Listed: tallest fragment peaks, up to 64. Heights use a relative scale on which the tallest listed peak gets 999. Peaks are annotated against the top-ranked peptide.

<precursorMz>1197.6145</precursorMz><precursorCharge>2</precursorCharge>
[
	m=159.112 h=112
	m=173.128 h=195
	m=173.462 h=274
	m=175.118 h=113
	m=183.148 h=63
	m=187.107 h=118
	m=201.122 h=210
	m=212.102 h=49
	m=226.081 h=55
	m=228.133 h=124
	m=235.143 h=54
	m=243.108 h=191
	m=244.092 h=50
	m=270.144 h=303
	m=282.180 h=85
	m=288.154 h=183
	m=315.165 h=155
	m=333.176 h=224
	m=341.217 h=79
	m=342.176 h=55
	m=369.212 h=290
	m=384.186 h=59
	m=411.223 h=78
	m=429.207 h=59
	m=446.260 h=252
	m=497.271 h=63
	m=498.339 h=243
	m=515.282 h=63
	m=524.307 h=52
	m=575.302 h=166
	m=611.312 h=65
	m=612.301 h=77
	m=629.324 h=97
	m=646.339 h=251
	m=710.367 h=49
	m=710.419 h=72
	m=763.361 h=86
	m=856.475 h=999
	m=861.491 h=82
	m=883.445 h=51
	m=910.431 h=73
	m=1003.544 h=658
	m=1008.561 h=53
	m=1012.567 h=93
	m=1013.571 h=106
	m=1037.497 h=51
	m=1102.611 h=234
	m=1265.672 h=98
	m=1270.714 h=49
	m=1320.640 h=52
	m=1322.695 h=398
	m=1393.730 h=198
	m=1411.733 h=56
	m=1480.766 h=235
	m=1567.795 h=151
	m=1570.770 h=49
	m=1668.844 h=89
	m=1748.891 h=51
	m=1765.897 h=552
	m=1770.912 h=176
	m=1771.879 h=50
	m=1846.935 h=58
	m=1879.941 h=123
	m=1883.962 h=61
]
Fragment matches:
- 159.112: SV-28 internal
- 173.128: a2
- 187.107: SV internal
- 201.122: b2
- 212.102: NP internal
- 228.133: VQ internal
- 243.108: QN internal
- 270.144: b3-18
- 282.180: PIA internal
- 288.154: b3
- 315.165: y3-18
- 333.176: y3
- 342.176: VQN internal
- 369.212: b4-18
- 411.223: PIAE internal
- 429.207: SVQN internal
- 446.260: y4
- 497.271: b5-18
- 515.282: b5
- 524.307: PIAEL internal
- 575.302: y5
- 611.312: b6-18
- 612.301: b6-17
- 629.324: b6
- 646.339: y6
- 856.475: y8
- 883.445: y17^2+
- 1003.544: y9
- 1102.611: y10
- 1265.672: y11
- 1322.695: y12
- 1393.730: y13
- 1480.766: y14
- 1567.795: y15
- 1668.844: y16
- 1748.891: b17
- 1765.897: y17
- 1879.941: y18
Match: SISVQNPTSSAGYVFPIAELGEK (99%)
Mods: none
Mass error: +1.2 ppm
Precursor neutral mass: 2393.214 Da
Residues whose order the peaks leave open: S1-I2, V4-Q5, P16-I17, G21-K23

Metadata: Digestion was done with trypsin. Spectra from Orbitrap Fusion, fragmentation method HCD.